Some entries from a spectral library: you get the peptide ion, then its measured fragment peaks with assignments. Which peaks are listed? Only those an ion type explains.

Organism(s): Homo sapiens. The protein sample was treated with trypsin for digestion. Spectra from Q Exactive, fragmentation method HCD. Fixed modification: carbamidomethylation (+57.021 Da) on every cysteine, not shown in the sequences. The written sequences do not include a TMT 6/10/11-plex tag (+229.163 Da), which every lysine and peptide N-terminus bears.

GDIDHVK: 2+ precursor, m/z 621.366
[110.072,65] imm(H); [230.171,100] intact tag; [287.192,5] b1;
[376.276,42] y1; [402.219,20] b2; [475.346,11] y2;
[612.408,20] y3; [630.330,36] b4; [767.390,16] b5;
[866.452,6] b6
Conf.: firm

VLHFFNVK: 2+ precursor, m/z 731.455
[110.072,11] imm(H); [120.081,8] imm(F); [230.170,100] intact tag;
[251.150,6] internal LH; [285.134,4] internal HF; [301.244,20] a1;
[329.239,35] b1; [376.276,34] y1; [398.219,4] internal LHF;
[414.329,4] a2; [442.323,28] b2; [475.346,11] y2;
[510.795,2] y6 2+; [551.388,8] a3; [579.384,19] b3;
[589.390,12] y3; [698.461,4] a4; [726.454,9] b4;
[736.456,21] y4; [873.524,5] b5; [883.525,20] y5;
[987.560,7] b6; [1020.583,12] y6; [1086.637,4] b7;
[1133.669,9] y7
Conf.: firm

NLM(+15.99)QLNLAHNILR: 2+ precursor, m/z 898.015
[110.072,14] imm(H); [175.119,17] y1; [230.171,43] intact tag;
[288.203,4] y2; [316.219,16] a1; [344.214,35] b1;
[429.303,16] a2; [457.298,17] b2; [515.330,5] y4;
[540.337,8] b3-CH4SO; [635.359,4] y5-NH3; [652.388,8] y5;
[668.389,10] b4-CH4SO; [723.425,9] y6; [781.473,5] b5-CH4SO;
[836.511,6] y7; [866.016,100] prec-CH4SO 2+; [889.498,4] prec-NH3 2+;
[895.522,9] b6-CH4SO; [950.555,8] y8; [1063.638,10] y9;
[1079.649,10] b8-CH4SO; [1191.698,11] y10; [1274.735,17] y11-CH4SO;
[1387.819,11] y12-CH4SO
Conf.: firm

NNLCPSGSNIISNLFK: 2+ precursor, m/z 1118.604
[230.171,100] intact tag; [316.219,7] a1; [344.214,29] b1;
[376.276,49] y1; [458.257,62] b2; [523.345,37] y2;
[556.274,10] internal PSGSNI; [571.341,54] b3; [636.431,18] y3;
[703.375,44] a4; [714.344,8] b4-NH3; [731.372,83] b4;
[750.471,19] y4; [837.504,47] y5; [915.458,10] b6;
[950.589,25] y6; [972.476,7] b7; [1059.508,7] b8;
[1063.677,7] y7; [1173.554,26] b9; [1177.720,7] y8;
[1286.636,15] b10; [1321.777,8] y10; [1399.714,9] b11;
[1488.824,7] y12-NH3; [1505.853,39] y12; [1665.880,10] y13
Conf.: good